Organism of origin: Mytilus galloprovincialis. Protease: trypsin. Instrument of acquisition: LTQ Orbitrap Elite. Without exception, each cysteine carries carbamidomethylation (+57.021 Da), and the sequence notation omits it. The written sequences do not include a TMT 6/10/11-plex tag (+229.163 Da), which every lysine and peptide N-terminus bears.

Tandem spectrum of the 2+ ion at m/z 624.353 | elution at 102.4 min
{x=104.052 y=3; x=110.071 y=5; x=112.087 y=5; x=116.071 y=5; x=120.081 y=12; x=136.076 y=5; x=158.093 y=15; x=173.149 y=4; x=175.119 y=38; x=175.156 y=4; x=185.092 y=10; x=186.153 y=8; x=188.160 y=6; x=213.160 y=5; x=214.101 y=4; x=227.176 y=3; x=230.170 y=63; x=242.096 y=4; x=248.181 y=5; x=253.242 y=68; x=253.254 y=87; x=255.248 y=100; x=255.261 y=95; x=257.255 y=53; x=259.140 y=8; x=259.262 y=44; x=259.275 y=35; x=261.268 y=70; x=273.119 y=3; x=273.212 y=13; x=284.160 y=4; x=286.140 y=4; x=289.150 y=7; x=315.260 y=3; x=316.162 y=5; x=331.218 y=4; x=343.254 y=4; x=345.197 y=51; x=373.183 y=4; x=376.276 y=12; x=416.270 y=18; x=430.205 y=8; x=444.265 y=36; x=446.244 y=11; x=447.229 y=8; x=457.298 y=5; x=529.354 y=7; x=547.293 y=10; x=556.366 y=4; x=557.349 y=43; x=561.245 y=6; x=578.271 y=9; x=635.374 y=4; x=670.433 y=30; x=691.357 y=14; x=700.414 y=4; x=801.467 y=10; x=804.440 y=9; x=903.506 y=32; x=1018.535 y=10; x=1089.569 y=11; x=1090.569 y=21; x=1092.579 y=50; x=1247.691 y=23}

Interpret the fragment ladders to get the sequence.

The precursor sits at m/z 624.353 with charge 2+, so the neutral mass is 1246.691 Da.

y ladder, read from the C-terminal end, beginning with water plus a proton (19.018):
y1 175.119: +156.101 = R
y 447.229: +272.110 = a gap of unknown composition
y 578.271: +131.042 = M
y 691.357: +113.086 = L/I
y 804.440: +113.083 = L/I
y 903.506: +99.066 = V
Delta mass, final y ion to intact peptide (MH+): 344.19 = D with the terminal +229.16

b ladder (N-terminus first), start = proton (1.007):
b1 345.197: +344.190 = D with the terminal +229.16
b2 444.265: +99.068 = V
b3 557.349: +113.084 = L/I
b4 670.433: +113.084 = L/I
b5 801.467: +131.034 = M

The steps fix DVLLM(272.110 Da)R, where a mass stands for residues that they leave open. Read L as L or I.

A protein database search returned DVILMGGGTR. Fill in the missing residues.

272.110 = GGGT (calculated 272.112)
The whole peptide comes to 1246.691 Da, against 1246.691 measured.

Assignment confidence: secure, 99%
Peak annotations:
104.052  M immonium
112.087  R-17 immonium
158.093  y1-17
175.119  y1
230.170  intact tag
259.140  y2-17
273.119  internal GGGT
316.162  y3-17
345.197  b1
373.183  y4-17
416.270  a2
430.205  y5-17
444.265  b2
447.229  y5
529.354  a3
557.349  b3
561.245  y6-17
578.271  y6
670.433  b4
691.357  y7
801.467  b5
804.440  y8
903.506  y9
1247.691  parent